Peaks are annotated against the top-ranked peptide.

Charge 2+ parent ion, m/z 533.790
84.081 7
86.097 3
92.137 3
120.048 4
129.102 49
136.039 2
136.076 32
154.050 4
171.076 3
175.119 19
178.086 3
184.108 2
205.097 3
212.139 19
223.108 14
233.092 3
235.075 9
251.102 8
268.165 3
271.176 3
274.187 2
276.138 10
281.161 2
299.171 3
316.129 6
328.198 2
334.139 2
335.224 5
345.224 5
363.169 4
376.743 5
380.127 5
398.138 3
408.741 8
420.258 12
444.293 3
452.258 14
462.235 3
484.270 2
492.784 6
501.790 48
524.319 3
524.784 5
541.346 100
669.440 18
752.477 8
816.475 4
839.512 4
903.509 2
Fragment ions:
175.119	y_1 +R
274.187	y_2 +V
345.224	y_3 +A
444.293	y_4 +V
541.346	y_5 +P
271.176	y_5 2+
669.440	y_6 +K
335.224	y_6 2+
816.475	y_7 +M[+15.9949]
408.741	y_7 2+
903.509	y_8 +S
452.258	y_8 2+
251.102	b_2 +YS
398.138	b_3 +M[+15.9949]
328.198	y_3-NH3
524.319	y_5-NH3
752.477	y_7-CH4SO
376.743	y_7-CH4SO 2+
839.512	y_8-CH4SO
420.258	y_8-CH4SO 2+
233.092	b_2-H2O
334.139	b_3-CH4SO
380.127	b_3-H2O
462.235	b_4-CH4SO
223.108	a_2
501.790	p-CH4SO 2+
524.784	p-H2O 2+
235.075	int(SM[+15.9949])
268.165	int(PVA)
276.138	int(M[+15.9949]K)
363.169	int(SM[+15.9949]K)
84.081	immonium K-NH3
136.076	immonium Y
Candidates:
- YSM[+15.9949]KPVAVR 99%
Molecular formula: C47H79N13O13S | Calculated monoisotopic mass: 1065.5641 Da | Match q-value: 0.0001 | Measured neutral mass: 1065.565 Da | Order not shown by the fragments: none

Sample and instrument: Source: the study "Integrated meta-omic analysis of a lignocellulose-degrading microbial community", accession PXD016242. Sample conditions: organism: SEM1b microbial consortium (Ruminiclostridium thermocellum, Coprothermobacter proteolyticus, Methanothermobacter thermautotrophicus and others); material: cells from culture; medium: spruce cellulose medium; time: 23 h. Protein cleavage by trypsin. Spectra were acquired by HCD fragmentation; the instrument was Q Exactive.